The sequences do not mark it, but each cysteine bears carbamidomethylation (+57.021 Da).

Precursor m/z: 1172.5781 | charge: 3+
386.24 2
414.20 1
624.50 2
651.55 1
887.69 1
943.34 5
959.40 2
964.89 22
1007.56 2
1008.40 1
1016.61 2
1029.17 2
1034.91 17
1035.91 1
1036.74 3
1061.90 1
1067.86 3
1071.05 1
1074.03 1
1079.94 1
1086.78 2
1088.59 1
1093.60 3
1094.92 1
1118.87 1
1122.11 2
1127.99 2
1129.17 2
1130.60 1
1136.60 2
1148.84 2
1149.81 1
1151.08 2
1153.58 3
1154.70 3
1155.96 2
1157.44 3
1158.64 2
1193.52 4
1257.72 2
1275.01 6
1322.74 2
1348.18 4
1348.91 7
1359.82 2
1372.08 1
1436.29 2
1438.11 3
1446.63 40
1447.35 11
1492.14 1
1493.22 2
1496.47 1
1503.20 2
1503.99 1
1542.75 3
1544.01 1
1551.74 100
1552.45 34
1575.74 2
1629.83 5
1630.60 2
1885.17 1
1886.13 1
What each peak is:
ion	m/z
y16++	943.34
y19++ +N[Deamidated]GE	1093.60
y21++ +AE	1193.52
y22++ +Y	1275.01
y23++ +F	1348.91
y25++ +PV	1446.63
y25+++	964.89
y27++ +PI	1551.74
y27+++	1034.91
y29++ +GV	1629.83
y27-H2O++	1542.75
Suggested sequence: AWGVPIPVFYAEN[Deamidated]GEPVITDETIEHVSELFR
Confidence: 70%
Observed mass: 3514.712 Da

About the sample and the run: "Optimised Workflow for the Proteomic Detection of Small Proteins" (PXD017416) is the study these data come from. Sample origin: Bacillus subtilis subsp. subtilis str. 168. Experimental condition: strain: 168 trp+; material: cells (intracellular proteins); extract: Arg-C digest; method: LTQ Orbitrap Elite, CID. Dissociation method: CID. Fragments were measured at unit resolution, so match them within 0.5 m/z.